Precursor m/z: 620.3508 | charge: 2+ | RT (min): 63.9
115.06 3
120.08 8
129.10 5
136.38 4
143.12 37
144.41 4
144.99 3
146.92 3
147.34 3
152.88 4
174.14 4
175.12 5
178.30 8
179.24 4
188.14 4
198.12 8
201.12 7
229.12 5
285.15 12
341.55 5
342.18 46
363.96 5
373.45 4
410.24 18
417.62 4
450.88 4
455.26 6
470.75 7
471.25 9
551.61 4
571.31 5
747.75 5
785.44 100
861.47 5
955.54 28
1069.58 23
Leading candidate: [Carbamidomethyl]-INGIPVEELAK, possible
Precursor neutral mass: 1238.687 Da
Peak labels: 785.44 (y7) | 955.54 (y9) | 1069.58 (y10) | 285.15 (b2) | 342.18 (b3) | 455.26 (b4) | 129.10 (y1-H2O) | 201.12 (y2-NH3) | 571.31 (y5-H2O) | 143.12 (a1) | 229.12 (VE internal)

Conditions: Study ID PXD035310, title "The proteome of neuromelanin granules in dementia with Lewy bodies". Organism of origin: Homo sapiens. Exploratory study of the proteome of neuromelanin granules and the surrounding substantia nigra tissue, isolated by laser microdissection from post-mortem brains of dementia with Lewy bodies cases and healthy controls. Global label-free data-dependent proteomics was validated by targeted parallel reaction monitoring. Proteolytic enzyme: trypsin. Fragmentation was carried out by HCD, with Orbitrap Fusion Lumos as the instrument.